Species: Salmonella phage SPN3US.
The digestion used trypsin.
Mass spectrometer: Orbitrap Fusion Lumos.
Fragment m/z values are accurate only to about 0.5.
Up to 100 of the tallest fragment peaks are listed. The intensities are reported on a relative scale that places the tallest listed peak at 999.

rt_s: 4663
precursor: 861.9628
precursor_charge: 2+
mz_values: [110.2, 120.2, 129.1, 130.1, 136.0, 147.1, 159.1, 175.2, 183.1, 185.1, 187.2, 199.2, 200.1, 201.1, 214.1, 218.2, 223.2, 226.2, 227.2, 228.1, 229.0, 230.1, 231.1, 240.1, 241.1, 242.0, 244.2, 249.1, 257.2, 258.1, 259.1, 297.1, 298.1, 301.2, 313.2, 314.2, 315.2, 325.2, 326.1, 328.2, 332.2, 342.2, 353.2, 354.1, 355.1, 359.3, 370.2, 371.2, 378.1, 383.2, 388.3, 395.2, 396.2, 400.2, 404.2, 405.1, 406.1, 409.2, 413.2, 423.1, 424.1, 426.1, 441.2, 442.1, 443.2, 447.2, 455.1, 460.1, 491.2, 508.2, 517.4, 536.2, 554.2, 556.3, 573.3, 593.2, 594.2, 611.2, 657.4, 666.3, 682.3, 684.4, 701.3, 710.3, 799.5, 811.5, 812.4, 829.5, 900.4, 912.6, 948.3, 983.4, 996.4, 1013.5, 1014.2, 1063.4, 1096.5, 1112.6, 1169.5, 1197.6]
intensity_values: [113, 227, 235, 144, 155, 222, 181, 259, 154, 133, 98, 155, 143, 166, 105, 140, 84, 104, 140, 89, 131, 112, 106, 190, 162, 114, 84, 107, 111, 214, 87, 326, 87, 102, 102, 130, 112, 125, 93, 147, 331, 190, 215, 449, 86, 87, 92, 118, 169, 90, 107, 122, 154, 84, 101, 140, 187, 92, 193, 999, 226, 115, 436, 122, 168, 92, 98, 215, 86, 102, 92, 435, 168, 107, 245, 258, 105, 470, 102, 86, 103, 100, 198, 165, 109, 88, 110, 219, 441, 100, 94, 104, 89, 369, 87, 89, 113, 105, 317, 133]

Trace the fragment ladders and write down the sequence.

The precursor sits at m/z 861.9628 with charge 2+, so the neutral mass is 1721.911 Da.

The y ladder begins at 19.018 (water plus a proton) and is read from the C-terminus:
y1 147.1: +128.1 = K/Q
y2 218.2: +71.1 = A
y3 332.2: +114.0 = N
y4 460.1: +127.9 = K/Q
y5 573.3: +113.2 = L/I
y6 701.3: +128.0 = K/Q
y7 829.5: +128.2 = K/Q
y8 900.4: +70.9 = A
y9 1013.5: +113.1 = L/I
y10 1112.6: +99.1 = V
y11 1169.5: +56.9 = G
Difference between MH+ and the last y ion: 553.4 = a stretch of undetermined residues

Reading the b ions from the N-terminus, with a proton (1.007) as the start:
b? 183.1: +182.1 = a stretch of undetermined residues
b? 297.1: +114.0 = N
b? 354.1: +57.0 = G
b? 441.2: +87.1 = S
b? 554.2: +113.0 = L/I
b? 611.2: +57.0 = G
b? 710.3: +99.1 = V

Combined: [182.1 Da]NGSLGVLA(K/Q)(K/Q)L(K/Q)NA(K/Q). These steps give only the mass of each gap. Any L could be I.

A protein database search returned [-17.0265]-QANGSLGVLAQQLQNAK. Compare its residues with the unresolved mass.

182.1 Da is [-17.0265]-QA, whose residues add up to 182.069.
Total: 1721.906 Da calculated, 1721.911 Da from the precursor.

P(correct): 99%
Peak annotations:
y1 147.1
y2 218.2
y3 332.2
y4 460.1
y5 573.3
y6 701.3
y7 829.5
y8 900.4
y9 1013.5
y10 1112.6
y11 1169.5
b2 183.1
b3 297.1
b4 354.1
b5 441.2
b6 554.2
b7 611.2
b8 710.3
y1-H2O 129.1
y3-H2O 314.2
y4-NH3 443.2
y7-H2O 811.5
y7-NH3 812.4
b5-H2O 423.1
b6-H2O 536.2
b7-H2O 593.2
a5 413.2
b4 isotope 355.1